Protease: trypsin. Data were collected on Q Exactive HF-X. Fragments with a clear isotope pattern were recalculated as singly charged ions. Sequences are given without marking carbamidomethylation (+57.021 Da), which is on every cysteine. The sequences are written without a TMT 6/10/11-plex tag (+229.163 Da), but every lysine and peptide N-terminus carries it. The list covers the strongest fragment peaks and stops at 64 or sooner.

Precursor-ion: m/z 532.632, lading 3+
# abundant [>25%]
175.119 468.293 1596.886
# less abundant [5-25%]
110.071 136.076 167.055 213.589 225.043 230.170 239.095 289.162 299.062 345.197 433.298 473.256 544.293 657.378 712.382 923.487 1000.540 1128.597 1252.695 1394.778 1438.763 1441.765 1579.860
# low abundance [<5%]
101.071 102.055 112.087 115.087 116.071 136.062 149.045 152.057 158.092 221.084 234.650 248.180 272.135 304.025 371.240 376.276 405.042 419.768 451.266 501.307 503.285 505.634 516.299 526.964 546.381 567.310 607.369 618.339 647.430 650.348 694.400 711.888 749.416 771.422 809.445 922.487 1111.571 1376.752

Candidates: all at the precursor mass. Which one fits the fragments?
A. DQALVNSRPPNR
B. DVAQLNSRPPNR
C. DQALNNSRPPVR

Chosen: C (DQALNNSRPPVR).

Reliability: confident
Matched peaks: y(1)+ at 175.119 | y(3)+ at 371.240 | y(4)+ at 468.293 | y(4)++ at 234.650 | b(1)+ at 345.197 | b(2)+ at 473.256 | b(3)+ at 544.293 | b(4)+ at 657.378 | b(5)+ at 771.422 | b(8)+ at 1128.597 | y(1)-NH3+ at 158.092 | y(4)-NH3+ at 451.266 | y(5)-NH3+ at 607.369 | y(6)-NH3+ at 694.400 | y(8)-NH3+ at 922.487 | b(8)-NH3+ at 1111.571 | a(3)+ at 516.299 | immonium Q at 101.071 | immonium R-NH3 at 112.087 | whole tag at 230.170